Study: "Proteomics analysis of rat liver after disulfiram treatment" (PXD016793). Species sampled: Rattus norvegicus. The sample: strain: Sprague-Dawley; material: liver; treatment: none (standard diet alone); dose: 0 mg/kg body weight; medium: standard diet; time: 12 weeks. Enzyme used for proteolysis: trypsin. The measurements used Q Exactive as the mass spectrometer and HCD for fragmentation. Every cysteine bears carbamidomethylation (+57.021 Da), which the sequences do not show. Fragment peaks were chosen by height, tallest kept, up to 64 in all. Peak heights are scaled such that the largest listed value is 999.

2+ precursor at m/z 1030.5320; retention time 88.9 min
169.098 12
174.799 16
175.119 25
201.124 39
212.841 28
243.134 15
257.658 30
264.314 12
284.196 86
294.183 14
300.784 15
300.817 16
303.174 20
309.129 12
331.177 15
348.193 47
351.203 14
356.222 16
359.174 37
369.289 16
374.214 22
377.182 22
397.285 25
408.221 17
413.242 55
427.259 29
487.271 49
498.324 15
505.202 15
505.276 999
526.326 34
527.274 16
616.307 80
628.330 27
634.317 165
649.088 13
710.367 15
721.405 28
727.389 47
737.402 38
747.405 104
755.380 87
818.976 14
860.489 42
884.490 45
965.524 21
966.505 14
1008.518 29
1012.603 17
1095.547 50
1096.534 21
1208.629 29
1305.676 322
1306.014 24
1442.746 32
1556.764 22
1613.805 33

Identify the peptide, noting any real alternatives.
1. TVFVGNHPISGTEAYIAQR, firm

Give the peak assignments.
y1 (175.119); b2 (201.124); y2 (303.174); internal-GNH (309.129); b3 (348.193); y3 (374.214); y6 (721.405); a7 (727.389); b7 (755.380); b9 (965.524); y9 (1008.518); y10 (1095.547); y11 (1208.629); y12 (1305.676); y13 (1442.746); y14 (1556.764); y15 (1613.805)

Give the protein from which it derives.
Phospholipid-transporting ATPase (Atp11c, D3ZFC5), residues 21 to 39.

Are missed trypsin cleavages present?
No site was missed.

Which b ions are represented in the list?
b2, b3, b7 and b9.

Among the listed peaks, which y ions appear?
y1, y2, y3, y6, y9, y10, y11, y12, y13, y14 and y15.